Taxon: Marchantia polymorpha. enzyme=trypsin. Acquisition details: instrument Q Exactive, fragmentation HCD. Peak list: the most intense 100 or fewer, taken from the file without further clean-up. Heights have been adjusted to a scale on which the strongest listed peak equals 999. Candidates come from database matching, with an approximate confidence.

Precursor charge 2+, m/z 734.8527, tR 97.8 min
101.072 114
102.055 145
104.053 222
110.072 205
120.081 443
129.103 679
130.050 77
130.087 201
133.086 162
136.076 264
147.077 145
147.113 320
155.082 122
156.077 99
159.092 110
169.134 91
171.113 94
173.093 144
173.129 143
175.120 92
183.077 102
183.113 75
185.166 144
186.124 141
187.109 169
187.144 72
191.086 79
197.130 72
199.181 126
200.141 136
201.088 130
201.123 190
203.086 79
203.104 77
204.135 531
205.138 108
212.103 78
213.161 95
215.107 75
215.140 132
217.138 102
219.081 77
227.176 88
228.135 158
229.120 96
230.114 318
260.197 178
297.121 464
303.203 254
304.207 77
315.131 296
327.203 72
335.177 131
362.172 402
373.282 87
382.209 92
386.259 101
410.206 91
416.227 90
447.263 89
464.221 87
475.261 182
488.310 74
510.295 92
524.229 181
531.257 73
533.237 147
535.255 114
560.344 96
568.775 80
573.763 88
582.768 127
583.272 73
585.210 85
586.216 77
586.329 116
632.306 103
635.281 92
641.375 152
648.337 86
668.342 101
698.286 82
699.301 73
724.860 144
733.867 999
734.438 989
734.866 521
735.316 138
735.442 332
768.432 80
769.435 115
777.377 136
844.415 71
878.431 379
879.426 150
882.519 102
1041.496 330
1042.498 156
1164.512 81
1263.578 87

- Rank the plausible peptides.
  EANLYTEIAEGMK
Confidence: 0.95

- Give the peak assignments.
  102.055 a1, 104.053 Imm-M, 129.103 y1-H2O, 130.087 y1-NH3, 136.076 Imm-Y, 147.113 y1, 173.093 a2, 183.077 b2-H2O, 201.088 b2, 297.121 b3-H2O, 315.131 b3, 335.177 y3, 410.206 b4-H2O, 464.221 y4, 535.255 y5, 648.337 y6, 777.377 y7, 878.431 y8, 1041.496 y9, 1042.498 y9 iso1